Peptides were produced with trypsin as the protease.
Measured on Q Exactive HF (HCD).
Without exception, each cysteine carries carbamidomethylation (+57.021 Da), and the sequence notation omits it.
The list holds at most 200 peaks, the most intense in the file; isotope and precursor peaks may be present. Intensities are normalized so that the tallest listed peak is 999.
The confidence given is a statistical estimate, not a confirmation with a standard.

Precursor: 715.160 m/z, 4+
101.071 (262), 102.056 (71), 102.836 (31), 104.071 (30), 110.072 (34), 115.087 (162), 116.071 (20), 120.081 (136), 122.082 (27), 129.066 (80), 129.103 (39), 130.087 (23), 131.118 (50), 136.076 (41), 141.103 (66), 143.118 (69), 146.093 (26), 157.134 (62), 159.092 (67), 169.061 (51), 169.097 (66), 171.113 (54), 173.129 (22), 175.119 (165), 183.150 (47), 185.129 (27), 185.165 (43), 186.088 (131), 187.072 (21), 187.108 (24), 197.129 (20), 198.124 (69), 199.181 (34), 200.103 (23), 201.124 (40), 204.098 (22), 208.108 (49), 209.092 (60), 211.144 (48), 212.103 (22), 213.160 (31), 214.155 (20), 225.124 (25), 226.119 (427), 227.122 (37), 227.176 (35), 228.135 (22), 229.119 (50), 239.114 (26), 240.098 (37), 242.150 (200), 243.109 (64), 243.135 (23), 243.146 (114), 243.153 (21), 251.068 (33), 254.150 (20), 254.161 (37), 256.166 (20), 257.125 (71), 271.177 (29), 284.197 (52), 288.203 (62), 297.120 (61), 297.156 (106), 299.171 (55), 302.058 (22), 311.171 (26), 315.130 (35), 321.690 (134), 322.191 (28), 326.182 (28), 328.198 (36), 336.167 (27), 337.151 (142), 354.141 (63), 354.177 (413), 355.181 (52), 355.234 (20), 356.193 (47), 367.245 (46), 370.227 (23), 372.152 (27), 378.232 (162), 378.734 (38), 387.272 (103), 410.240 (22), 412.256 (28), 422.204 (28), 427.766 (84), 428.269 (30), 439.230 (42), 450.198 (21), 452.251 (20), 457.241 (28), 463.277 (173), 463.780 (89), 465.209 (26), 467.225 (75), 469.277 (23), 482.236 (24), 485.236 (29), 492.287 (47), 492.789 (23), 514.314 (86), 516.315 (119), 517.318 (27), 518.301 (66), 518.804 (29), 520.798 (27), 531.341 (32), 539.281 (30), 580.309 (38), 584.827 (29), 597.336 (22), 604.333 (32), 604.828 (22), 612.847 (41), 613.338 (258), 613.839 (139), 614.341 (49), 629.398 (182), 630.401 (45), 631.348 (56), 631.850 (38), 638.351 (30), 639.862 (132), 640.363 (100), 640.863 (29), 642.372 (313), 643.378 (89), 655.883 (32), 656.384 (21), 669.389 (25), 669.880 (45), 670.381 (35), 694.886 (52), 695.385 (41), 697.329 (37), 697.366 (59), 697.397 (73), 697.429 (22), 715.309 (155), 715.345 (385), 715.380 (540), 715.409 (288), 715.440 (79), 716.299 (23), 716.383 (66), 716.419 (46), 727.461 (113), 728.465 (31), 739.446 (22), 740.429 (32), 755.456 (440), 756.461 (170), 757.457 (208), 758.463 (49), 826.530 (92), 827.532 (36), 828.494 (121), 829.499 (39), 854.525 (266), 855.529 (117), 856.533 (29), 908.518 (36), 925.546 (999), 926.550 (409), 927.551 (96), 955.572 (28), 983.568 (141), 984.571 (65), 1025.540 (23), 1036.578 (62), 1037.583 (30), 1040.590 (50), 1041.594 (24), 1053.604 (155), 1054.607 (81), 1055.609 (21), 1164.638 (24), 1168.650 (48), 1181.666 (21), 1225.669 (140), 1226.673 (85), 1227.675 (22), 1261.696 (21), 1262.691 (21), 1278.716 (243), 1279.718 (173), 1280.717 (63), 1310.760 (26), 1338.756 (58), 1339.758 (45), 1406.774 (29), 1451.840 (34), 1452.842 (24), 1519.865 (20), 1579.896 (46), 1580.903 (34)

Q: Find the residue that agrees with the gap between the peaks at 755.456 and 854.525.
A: Observed difference: 99.069. Matching residue: valine (V). Residue mass: 99.068.

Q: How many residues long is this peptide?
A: 25 residues.

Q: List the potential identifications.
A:
#1 RPLFQLVQ(+0.98)GQGIIQPQQPAQLEVIR (firm, 99%)

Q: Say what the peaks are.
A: imm. Q = 101.07, imm. E = 102.06, imm. F = 120.08, int(PA-CO) = 141.10, int(GI-CO) = 143.12, int(PA) = 169.10, int(GI) = 171.11, y1 = 175.12, int(PL-CO) = 183.15, int(LV-CO) = 185.17, int(GQ) = 186.09, int(Q(+0.98)G) = 187.07, int(QP-CO) = 198.12, int(II-CO) = 199.18, int(AQ) = 200.10, int(VQ(+0.98)-CO) = 201.12, int(PL) = 211.14, int(LV) = 213.16, int(QL-CO) = 214.16, int(LE-H2O) = 225.12, int(QP) = 226.12, int(QP) M+1 = 227.12, int(II) = 227.18, int(VQ(+0.98)) = 229.12, int(QL) = 242.15, int(GQG) = 243.11, int(LE) = 243.14, b2 = 254.16, int(QQ) = 257.13, y2-NH3 = 271.18, int(GII) = 284.20, y2 = 288.20, int(QPA) = 297.16, int(QGI) = 299.17, int(Q(+0.98)GQ) = 315.13, b5++ = 321.69, b5++ M+1 = 322.19, int(QPQ) = 354.18, int(QPQ) M+1 = 355.18, int(IIQ) = 355.23, int(GQGI) = 356.19, b3 = 367.25, y6-H2O++ = 370.23, int(Q(+0.98)GQG) = 372.15, b6++ = 378.23, b6++ M+1 = 378.73, y3 = 387.27, int(PAQL) = 410.24, int(QGII) = 412.26, b7++ = 427.77, b7++ M+1 = 428.27, y8++ = 463.28, y8++ M+1 = 463.78, int(QPQQ) = 482.24, b8++ = 492.29, b8++ M+1 = 492.79, b4 = 514.31, y4 = 516.32, y4 M+1 = 517.32, y9-H2O++ = 518.30, y9-H2O++ M+1 = 518.80, b9++ = 520.80, int(PAQLE) = 539.28, b10++ = 584.83, b11-H2O++ = 604.33, b11++ = 613.34, b11++ M+1 = 613.84, b11++ M+2 = 614.34, y5 = 629.40, y5 M+1 = 630.40, y11-NH3++ = 631.35, y11-NH3++ M+1 = 631.85, int(PAQLEV) = 638.35, y11++ = 639.86, y11++ M+1 = 640.36, y11++ M+2 = 640.86, b5 = 642.37, b5 M+1 = 643.38, b12++ = 669.88, b12++ M+1 = 670.38, y12-H2O++ = 694.89, y12-H2O++ M+1 = 695.39, a6 = 727.46, a6 M+1 = 728.47, y6-H2O = 739.45, y6-NH3 = 740.43, b6 = 755.46, b6 M+1 = 756.46, y6 = 757.46, y6 M+1 = 758.46, a7 = 826.53, a7 M+1 = 827.53, y7 = 828.49, y7 M+1 = 829.50, b7 = 854.53, b7 M+1 = 855.53, b7 M+2 = 856.53, y8-NH3 = 908.52, y8 = 925.55, y8 M+1 = 926.55, y8 M+2 = 927.55, a8 = 955.57, b8 = 983.57, b8 M+1 = 984.57, y9-NH3 = 1036.58, y9-NH3 M+1 = 1037.58, b9 = 1040.59, b9 M+1 = 1041.59, y9 = 1053.60, y9 M+1 = 1054.61, y9 M+2 = 1055.61, y10-NH3 = 1164.64, b10 = 1168.65, y10 = 1181.67, b11 = 1225.67, b11 M+1 = 1226.67, b11 M+2 = 1227.68, y11-NH3 = 1261.70, y11-NH3 M+1 = 1262.69, y11 = 1278.72, y11 M+1 = 1279.72, y11 M+2 = 1280.72, a12 = 1310.76, b12 = 1338.76, b12 M+1 = 1339.76, y12 = 1406.77, b13 = 1451.84, b13 M+1 = 1452.84, y13 = 1519.87, b14 = 1579.90, b14 M+1 = 1580.90

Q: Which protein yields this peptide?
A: Bifunctional inhibitor/plant lipid transfer protein/seed storage helical domain-containing protein (A0A3B5XT99, Triticum aestivum), residues 395 to 419; the same sequence is also encoded elsewhere (other genes: 21).